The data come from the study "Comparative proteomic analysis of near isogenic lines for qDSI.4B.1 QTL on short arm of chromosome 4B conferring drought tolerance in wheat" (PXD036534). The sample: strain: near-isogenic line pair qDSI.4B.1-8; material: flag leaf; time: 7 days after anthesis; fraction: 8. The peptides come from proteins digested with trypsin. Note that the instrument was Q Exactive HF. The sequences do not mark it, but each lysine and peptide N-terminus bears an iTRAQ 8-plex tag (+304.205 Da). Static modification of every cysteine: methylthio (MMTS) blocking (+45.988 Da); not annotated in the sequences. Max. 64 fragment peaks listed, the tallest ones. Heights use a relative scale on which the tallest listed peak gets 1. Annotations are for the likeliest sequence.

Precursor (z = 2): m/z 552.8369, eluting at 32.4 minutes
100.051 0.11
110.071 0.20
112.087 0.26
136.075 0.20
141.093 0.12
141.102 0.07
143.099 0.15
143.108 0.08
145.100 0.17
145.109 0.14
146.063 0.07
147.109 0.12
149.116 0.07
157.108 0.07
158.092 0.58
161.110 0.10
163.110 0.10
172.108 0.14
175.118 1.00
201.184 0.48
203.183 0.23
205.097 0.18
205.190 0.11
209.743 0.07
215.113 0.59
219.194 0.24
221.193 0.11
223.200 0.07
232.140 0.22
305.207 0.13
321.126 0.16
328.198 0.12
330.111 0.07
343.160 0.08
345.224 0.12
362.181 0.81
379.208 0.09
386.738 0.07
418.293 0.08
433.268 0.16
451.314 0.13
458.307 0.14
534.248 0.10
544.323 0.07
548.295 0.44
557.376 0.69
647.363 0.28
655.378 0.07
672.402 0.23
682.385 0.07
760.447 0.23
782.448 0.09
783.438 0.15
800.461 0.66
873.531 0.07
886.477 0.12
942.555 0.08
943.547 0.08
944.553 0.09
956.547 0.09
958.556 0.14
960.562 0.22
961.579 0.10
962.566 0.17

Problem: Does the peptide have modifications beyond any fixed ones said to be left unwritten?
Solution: No modifications to list.

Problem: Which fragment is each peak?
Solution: 175.12: y1, 345.22: y3, 458.31: y4, 557.38: y5, 672.40: y6, 433.27: b2, 548.30: b3, 647.36: b4, 760.45: b5, 157.11: y1-H2O, 158.09: y1-NH3, 328.20: y3-NH3, 655.38: y6-NH3, 544.32: p-NH3^2, 112.09: R-NH3 immonium

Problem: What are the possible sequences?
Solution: {"AGDVIAVR": "fairly confident", "INDLLGR": "doubtful"}

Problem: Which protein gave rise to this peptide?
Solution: Cupin type-1 domain-containing protein (CFC21_079127, A0A9R1HZ30), residues 95 to 102; the same sequence is also encoded elsewhere (other genes: 2).

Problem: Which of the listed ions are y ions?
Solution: y1, y3, y4, y5 and y6.

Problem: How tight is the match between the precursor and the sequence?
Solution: Computed m/z 552.8376, giving -1.2 ppm error.

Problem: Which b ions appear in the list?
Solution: b2, b3, b4 and b5.